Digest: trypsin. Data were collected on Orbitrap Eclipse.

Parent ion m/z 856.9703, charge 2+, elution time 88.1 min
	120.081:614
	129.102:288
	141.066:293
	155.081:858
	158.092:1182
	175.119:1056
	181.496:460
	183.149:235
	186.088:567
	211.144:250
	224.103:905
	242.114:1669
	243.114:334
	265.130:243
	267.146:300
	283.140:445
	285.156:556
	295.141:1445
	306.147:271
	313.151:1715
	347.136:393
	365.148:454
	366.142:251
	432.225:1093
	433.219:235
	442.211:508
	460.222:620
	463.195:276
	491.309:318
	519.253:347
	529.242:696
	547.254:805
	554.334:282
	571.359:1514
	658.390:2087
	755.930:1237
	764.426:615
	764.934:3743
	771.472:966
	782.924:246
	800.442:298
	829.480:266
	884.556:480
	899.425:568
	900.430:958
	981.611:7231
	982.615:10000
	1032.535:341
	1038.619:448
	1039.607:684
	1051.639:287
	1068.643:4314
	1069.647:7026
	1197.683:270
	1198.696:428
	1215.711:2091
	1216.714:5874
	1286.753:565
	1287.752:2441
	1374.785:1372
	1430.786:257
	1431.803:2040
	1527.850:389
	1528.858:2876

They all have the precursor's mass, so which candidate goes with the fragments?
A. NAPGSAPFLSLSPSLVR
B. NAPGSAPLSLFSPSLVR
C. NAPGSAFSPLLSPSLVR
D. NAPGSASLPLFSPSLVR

Select C (NAPGSAFSPLLSPSLVR). Matches among the b and y ions: 11 for A, 10 for B, 14 for C and 10 for D.

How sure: very high
Fragment matches: 175.119 [y1]; 571.359 [y5]; 658.390 [y6]; 771.472 [y7]; 884.556 [y8]; 981.611 [y9]; 491.309 [y9++]; 1068.643 [y10]; 1215.711 [y11]; 1286.753 [y12]; 1527.850 [y15]; 764.426 [y15++]; 186.088 [b2]; 283.140 [b3]; 554.334 [y5-NH3]; 265.130 [b3-H2O]; 158.092 [a2]; 224.103 [PGS-H2O internal]; 242.114 [PGS internal]; 306.147 [SAF internal]; 313.151 [APGS internal]; 460.222 [PGSAF internal]; 547.254 [PGSAFS internal]; 120.081 [imm(F)]